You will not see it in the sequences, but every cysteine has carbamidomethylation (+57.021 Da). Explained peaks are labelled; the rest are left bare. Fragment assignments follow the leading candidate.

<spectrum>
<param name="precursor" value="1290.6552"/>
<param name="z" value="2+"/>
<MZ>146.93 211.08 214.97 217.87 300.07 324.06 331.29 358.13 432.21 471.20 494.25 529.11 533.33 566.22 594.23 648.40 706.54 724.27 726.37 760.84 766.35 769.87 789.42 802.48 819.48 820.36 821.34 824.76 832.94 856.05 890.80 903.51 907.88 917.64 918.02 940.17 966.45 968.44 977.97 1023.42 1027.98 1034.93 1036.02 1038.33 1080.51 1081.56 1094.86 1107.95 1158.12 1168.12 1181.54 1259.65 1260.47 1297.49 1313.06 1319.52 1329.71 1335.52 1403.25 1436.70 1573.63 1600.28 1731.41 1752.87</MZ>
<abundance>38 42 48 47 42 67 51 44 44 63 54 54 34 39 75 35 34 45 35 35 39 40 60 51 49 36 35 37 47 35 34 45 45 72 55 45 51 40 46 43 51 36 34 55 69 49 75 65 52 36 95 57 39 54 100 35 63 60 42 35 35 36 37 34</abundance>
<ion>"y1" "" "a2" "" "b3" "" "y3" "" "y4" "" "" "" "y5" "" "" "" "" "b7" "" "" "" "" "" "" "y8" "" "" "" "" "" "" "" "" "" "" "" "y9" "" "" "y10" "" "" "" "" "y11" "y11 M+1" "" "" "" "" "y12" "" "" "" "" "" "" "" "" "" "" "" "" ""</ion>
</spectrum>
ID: EIGTPIIM(ox)HDYLTGGFTANTTLAK [near certain, 99%]
PTMs: oxidation on M8 | Theoretical neutral mass: 2579.2941 Da | Precursor error: +0.7 ppm | Explained intensity: 21% | Backbone bonds with an ion: 11 of 23 | Neutral mass: 2579.296 Da

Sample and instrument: Sample from Trichodesmium erythraeum IMS101. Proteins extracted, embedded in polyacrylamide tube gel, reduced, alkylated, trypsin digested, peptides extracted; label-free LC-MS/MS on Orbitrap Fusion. Proteins were subjected to digestion with trypsin. What were the spectra measured on? Orbitrap Fusion. Expect fragment mass errors of up to 0.5 m/z.